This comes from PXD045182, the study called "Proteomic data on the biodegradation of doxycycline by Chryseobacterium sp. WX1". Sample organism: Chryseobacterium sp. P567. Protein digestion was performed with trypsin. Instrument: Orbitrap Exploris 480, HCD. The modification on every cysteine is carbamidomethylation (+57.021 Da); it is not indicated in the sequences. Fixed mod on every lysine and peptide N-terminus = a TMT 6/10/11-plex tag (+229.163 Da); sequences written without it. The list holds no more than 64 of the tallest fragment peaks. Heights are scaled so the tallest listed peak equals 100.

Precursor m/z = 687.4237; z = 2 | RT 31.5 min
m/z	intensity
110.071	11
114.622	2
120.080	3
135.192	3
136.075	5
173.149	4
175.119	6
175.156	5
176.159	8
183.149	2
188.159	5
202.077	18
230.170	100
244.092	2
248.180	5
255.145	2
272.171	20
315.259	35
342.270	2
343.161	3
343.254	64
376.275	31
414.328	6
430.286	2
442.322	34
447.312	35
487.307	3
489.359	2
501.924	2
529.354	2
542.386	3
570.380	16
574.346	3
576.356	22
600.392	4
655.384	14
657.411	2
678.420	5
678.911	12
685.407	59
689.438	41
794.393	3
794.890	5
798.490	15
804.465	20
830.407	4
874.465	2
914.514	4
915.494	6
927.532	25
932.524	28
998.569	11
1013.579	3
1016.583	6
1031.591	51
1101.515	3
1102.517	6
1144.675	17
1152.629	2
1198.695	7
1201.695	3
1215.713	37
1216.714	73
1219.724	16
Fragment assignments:
230.170 cleaved tag
343.254 b1
685.407 b4
1031.591 y7
689.438 y4
315.259 a1
447.312 y2
442.322 b2
376.275 y1
932.524 y6
927.532 b6
576.356 y3
804.465 y5
570.380 b3
798.490 b5
678.911 p-NH3(2+)
998.569 b7
915.494 y6-NH3
414.328 a2
678.420 p-H2O(2+)
914.514 y6-H2O
542.386 a3
1013.579 y7-H2O
343.161 internal VQD
430.286 y2-NH3
244.092 internal QD
657.411 a4
Possible identities:
* IVQDIEAK	99%
Modified residues: only the fixed ones
Mass error: -0.2 ppm
Explained intensity: 67%
Source protein: Glycosyltransferase (EU348_16715, A0A411DQY0)
Location: 77-84
Neutral mass: 1372.833 Da
Residues the ladder does not order: none